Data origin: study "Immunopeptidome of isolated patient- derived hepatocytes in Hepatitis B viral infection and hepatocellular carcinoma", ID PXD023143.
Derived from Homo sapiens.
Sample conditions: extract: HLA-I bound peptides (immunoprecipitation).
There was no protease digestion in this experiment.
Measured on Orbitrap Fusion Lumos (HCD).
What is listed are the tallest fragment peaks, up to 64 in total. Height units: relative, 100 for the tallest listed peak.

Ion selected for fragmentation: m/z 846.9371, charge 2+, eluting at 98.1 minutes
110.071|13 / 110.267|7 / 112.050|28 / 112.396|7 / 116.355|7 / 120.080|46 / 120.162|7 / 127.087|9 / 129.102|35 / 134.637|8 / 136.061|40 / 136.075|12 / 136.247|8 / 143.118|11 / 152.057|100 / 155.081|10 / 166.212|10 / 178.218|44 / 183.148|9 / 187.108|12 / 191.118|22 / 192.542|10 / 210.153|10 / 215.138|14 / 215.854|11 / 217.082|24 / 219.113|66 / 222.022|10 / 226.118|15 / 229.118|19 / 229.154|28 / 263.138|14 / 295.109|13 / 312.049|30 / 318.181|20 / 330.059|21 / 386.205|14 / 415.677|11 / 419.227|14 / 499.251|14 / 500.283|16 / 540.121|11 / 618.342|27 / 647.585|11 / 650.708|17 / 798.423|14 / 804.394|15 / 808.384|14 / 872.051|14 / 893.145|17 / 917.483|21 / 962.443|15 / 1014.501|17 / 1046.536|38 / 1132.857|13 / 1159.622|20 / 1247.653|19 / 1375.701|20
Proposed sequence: FAVESIEDALKAADTI (prob. 90%)
PTMs: none
Matched intensity: 29%
Bonds covered: 7 of 15
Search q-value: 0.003
Residues whose order the peaks leave open: F1-A2, E4-S5, D8-A9, K11-I16
Fragment assignments: 120.080 immonium F | 191.118 a2+ | 215.138 y2-H2O+ | 219.113 b2+ | 318.181 b3+ | 386.205 KAAD internal | 618.342 y6+ | 917.483 y9+ | 962.443 b9+ | 1046.536 y10+ | 1159.622 y11+ | 1375.701 y13+